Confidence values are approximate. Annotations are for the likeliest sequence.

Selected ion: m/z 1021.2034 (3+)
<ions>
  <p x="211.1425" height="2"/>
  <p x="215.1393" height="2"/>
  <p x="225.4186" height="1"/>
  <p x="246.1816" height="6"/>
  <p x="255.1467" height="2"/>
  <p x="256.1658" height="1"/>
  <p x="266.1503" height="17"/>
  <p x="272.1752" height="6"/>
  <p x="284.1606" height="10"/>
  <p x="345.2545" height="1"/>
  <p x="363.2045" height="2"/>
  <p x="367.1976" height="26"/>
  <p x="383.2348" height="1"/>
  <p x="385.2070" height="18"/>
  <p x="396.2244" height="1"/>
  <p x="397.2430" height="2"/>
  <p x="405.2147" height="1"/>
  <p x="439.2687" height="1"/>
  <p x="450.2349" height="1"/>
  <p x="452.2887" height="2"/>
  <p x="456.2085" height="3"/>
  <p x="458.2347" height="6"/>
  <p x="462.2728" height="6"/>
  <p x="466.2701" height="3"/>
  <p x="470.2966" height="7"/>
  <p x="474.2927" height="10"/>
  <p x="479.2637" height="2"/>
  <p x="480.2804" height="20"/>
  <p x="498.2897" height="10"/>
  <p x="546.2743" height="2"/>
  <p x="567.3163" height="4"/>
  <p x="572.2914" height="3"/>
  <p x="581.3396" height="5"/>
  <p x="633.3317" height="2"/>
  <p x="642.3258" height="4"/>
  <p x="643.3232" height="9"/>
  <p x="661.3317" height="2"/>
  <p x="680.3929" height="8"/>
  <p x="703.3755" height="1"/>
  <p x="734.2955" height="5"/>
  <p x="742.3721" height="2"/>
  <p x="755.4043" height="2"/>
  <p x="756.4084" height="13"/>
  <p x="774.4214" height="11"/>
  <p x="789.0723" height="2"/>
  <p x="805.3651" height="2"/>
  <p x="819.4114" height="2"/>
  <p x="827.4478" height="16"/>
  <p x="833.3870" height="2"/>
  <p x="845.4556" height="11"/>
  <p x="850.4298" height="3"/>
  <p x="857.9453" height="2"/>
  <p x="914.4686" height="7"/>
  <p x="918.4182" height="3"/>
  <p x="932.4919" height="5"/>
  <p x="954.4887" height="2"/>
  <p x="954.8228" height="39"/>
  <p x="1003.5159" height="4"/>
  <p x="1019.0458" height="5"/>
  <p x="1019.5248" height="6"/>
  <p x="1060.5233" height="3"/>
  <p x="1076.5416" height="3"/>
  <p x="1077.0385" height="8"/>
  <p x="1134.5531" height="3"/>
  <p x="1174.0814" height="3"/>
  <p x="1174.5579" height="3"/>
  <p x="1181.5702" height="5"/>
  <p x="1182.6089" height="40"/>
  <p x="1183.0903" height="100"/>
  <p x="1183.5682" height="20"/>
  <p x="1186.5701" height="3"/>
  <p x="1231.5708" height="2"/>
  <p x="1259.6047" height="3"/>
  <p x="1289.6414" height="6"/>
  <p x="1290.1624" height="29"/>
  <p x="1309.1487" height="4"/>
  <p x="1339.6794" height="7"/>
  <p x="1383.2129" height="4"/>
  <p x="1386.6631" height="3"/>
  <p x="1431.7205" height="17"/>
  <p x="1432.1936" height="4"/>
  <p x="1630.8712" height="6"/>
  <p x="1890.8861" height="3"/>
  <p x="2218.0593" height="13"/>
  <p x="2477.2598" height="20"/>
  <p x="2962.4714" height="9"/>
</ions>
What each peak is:
ion	m/z
y(2)	246.1816
PSV-H2O internal	266.1503
PSV internal	284.1606
y(3)	345.2545
b(4)-H2O	367.1976
b(4)	385.2070
PDDK internal	456.2085
b(5)-H2O	466.2701
y(4)	474.2927
PSVTI internal	498.2897
b(6)-H2O	567.3163
y(5)-NH3	572.2914
b(7)-H2O	680.3929
y(7)	703.3755
PDDKYD internal	734.2955
y(8)	850.4298
b(16)^2	857.9453
y(26)^3	954.4887
y(18)^2	1019.0458
y(10)-NH3	1060.5233
y(19)^2	1076.5416
y(21)-NH3^2	1174.0814
y(21)^2	1182.6089
y(23)^2	1289.6414
b(13)	1431.7205
y(15)	1630.8712
y(22)	2477.2598
y(27)	2962.4714
Match: VTPSVTIPDDKYDALVNRVQFGGDEVVK
Confidence in the match: 99%
Modified residues: none | Theoretical neutral mass: 3060.5768 Da | Precursor mass error: +3.8 ppm | Matched intensity: 36% | Bonds covered: 15 of 27 | Neutral mass: 3060.588 Da | Residues the ladder does not order: P3-S4, P8-D9, K11-D13, A14-V16, N17-Q20, G22-D24, V27-K28

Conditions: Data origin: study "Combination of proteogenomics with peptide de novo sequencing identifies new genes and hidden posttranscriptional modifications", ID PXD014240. The sample derives from Sordaria macrospora. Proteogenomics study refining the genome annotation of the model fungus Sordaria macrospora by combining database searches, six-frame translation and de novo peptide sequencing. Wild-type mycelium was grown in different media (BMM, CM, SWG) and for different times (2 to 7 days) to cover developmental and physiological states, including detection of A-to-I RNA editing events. The sample: strain: R19027 (wild type); genotype: wild type; genome: PRJNA391581; material: mycelium; time: 7 days; medium: BMM liquid medium; method: trypsin digestion, pH 8. Cleaved with trypsin.